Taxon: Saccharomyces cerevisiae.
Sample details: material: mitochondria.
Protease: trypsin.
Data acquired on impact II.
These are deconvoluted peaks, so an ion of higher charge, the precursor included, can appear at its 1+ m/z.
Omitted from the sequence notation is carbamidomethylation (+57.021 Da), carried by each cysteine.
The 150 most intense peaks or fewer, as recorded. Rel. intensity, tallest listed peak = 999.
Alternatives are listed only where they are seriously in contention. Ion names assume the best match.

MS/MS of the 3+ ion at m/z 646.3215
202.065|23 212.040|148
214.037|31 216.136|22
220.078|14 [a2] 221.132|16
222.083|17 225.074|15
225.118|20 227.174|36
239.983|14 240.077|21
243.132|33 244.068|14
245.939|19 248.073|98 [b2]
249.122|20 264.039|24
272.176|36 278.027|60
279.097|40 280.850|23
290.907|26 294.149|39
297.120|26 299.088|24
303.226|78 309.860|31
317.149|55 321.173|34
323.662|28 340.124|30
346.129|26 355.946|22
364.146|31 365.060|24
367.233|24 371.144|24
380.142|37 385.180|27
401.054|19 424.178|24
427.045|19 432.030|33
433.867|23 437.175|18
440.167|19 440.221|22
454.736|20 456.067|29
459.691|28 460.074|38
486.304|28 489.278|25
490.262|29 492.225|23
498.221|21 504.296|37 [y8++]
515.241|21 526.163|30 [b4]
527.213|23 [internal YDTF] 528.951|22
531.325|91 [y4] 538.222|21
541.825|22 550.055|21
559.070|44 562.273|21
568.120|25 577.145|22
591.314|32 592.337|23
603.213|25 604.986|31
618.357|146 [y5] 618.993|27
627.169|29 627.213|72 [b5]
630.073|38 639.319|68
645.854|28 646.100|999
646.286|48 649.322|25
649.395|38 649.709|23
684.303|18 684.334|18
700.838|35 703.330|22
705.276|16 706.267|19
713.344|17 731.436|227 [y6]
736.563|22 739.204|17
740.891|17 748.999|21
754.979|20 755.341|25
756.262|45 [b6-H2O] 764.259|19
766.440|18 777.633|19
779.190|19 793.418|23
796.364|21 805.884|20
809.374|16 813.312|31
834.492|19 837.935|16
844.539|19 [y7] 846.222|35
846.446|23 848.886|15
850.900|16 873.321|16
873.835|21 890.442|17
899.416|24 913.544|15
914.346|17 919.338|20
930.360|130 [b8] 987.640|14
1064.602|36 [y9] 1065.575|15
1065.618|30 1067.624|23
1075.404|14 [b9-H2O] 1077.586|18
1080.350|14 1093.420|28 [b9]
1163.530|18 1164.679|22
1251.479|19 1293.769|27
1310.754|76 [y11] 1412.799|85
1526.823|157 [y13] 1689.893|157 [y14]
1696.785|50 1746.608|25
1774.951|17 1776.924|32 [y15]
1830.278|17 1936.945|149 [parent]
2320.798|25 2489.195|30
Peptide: CSYDTFVGYILSIDRK
Confidence: 99%
Modifications: only the fixed ones
Formula: C87H133N21O27S
Mass error: +1.4 ppm
Cleavages seen: 11 of 15
Precursor neutral mass: 1935.943 Da
Order taken from the database: F6-V7, I13-K16